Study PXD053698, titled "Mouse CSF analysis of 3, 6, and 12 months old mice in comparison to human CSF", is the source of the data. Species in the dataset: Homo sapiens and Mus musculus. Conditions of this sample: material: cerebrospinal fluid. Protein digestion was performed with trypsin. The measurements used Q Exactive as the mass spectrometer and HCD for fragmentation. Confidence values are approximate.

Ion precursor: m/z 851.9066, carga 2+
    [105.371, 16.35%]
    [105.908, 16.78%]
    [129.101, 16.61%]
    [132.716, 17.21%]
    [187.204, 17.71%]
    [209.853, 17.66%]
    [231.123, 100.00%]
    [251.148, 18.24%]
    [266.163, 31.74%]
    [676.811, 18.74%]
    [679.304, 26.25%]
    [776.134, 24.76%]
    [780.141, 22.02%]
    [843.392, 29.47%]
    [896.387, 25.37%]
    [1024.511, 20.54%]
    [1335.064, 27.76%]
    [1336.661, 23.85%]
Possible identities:
* KHIEDSGEKPNTFSN [toss-up, 60%]
Marked peaks: 679.304 [y6] | 266.163 [b2 +KH] | 1024.511 [b9] | 1336.661 [b12 +PNT] | 843.392 [precursor-17^2]